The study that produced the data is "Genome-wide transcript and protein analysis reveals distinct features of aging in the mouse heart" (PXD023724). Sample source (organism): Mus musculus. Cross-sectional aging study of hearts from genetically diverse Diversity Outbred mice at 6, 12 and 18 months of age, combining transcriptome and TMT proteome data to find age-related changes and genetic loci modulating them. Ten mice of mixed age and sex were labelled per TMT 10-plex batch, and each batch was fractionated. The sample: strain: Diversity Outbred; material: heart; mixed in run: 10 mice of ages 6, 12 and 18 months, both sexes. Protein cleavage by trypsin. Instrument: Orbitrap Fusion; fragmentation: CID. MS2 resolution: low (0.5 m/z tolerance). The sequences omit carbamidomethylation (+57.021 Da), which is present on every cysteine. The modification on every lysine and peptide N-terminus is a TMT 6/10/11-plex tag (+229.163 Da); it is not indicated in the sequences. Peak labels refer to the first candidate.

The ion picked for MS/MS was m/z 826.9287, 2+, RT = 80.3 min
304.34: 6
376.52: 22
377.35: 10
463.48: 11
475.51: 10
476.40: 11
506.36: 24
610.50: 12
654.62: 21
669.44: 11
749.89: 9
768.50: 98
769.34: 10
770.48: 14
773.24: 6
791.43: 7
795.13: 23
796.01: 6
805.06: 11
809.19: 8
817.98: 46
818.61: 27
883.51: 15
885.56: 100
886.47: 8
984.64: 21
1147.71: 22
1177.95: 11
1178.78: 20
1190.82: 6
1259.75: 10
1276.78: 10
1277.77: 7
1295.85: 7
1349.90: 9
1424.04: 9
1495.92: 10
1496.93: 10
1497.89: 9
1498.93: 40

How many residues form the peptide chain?
Peptide length = 10 residues.

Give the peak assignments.
376.52 is y(1)+ | 463.48 is y(2)+ | 610.50 is y(3)+ | 768.50 is y(5)+ | 883.51 is y(6)+ | 984.64 is y(7)+ | 1147.71 is y(8)+ | 1276.78 is y(9)+ | 377.35 is b(1)+ | 506.36 is b(2)+ | 669.44 is b(3)+ | 770.48 is b(4)+ | 885.56 is b(5)+ | 1190.82 is b(8)+ | 1259.75 is y(9)-NH3+ or b(9)-H2O+ | 817.98 is prec-H2O++ | 769.34 is y(5)+ isotope | 886.47 is b(5)+ isotope

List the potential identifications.
FEYTDGTFSK
Conf.: very high, 99%

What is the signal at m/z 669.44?
m/z 669.44 is b(3)+: the first 3 residues (FEY), charge 1+.

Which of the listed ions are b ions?
b1, b2, b3, b4, b5 and b8.

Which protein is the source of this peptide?
Ceruloplasmin (Cp, Q61147), residues 73 to 82.